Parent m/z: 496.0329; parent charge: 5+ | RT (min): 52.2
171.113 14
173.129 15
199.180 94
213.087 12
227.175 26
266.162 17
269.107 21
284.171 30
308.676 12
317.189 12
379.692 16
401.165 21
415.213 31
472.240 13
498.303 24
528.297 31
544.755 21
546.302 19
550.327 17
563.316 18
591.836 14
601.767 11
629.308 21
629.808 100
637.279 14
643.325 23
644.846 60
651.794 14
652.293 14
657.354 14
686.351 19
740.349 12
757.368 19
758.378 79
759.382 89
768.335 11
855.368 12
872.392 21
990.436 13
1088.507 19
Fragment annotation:
y2 +HK	284.171
y3 +M	415.213
y4 +L	528.297
y5 +D	643.325
y6 +N	757.368
y7 +D	872.392
y11(2+)	651.794
b5	498.303
y2-H2O	266.162
y7-NH3	855.368
b7-NH3	758.378
b7-NH3(2+)	379.692
y11(2+) iso1	652.293
Sequence: ALKGQYNFDHPDAFDNDLMHK
Reliability: very likely, 90%
Next best: none
Chemical formula: C110H158N30O34S; Calculated monoisotopic mass: 2475.1277 Da; Mass error: +0.2 ppm; Bonds covered: 8 of 20; Taxon: Mus musculus; Observed mass: 2475.128 Da; Order not shown by the fragments: A1-Q5, Y6-H10, P11-F14, H20-K21

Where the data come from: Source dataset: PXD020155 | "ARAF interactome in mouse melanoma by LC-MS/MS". Organism: Mus musculus. Recorded for this sample: strain: NRAS-mutated mouse melanoma cells; material: cultured melanoma cells; medium: HAM F-12 with 10% fetal bovine serum; extract: anti-ARAF immunoprecipitation, on-bead tryptic digest. Digestion: trypsin. MS/MS on Q Exactive HF-X, fragmentation by HCD.